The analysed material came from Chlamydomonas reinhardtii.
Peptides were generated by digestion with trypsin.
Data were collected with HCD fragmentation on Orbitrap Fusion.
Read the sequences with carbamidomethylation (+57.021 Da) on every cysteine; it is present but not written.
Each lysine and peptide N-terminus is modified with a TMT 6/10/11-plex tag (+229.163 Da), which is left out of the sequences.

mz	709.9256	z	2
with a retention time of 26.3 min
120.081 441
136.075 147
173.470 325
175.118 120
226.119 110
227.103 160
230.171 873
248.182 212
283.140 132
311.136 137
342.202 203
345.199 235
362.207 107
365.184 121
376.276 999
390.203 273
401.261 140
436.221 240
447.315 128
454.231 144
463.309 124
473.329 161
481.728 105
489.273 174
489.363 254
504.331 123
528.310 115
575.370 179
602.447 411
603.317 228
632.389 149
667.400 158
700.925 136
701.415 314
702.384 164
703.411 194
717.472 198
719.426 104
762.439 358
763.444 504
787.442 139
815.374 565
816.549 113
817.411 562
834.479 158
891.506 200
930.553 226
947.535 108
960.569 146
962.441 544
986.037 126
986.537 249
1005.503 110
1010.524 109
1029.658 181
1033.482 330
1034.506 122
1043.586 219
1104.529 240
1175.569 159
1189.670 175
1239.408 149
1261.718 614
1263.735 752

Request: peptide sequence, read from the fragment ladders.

With a charge of 2+, the precursor at m/z 709.9256 amounts to 1417.837 Da as a neutral molecule.

With water plus a proton (19.018) as the starting point, the y ladder from the C-terminus reads:
y1 376.276: +357.258 = K(+229.16)
y2 489.363: +113.087 = L/I
y3 602.447: +113.084 = L/I
y4 717.472: +115.025 = D
y5 816.549: +99.077 = V
y7 1029.658: +213.109 = a gap, perhaps G + R, or N + V
End of the y ladder to MH+: 389.19 = C(+57.02) with the terminal +229.16

From the N-terminus, the b series, with one proton (1.007) as its origin:
b1 390.203: +389.196 = C(+57.02) with the terminal +229.16
b2 489.273: +99.070 = V
b3 603.317: +114.044 = N
b4 702.384: +99.067 = V
b5 817.411: +115.027 = D
b7 1043.586: +226.175 = perhaps L/I + L/I
Interval from the last b ion to the full peptide (MH+ less H2O): 357.25 = K(+229.16)

The peptide matched here is CVNVDLLK; its mass is calculated as 1417.837 Da. Note that the steps do not separate L from I.

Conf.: very high
Labelled peaks: intact tag (230.171); internal DLL (342.202); a(1) (362.207); y(1) (376.276); b(1) (390.203); b(2) (489.273); y(2) (489.363); y(3) (602.447); b(3) (603.317); parent-H2O²⁺ (700.925); parent-NH3²⁺ (701.415); b(4) (702.384); y(4) (717.472); y(5) (816.549); b(5) (817.411); y(7) (1029.658); b(7) (1043.586)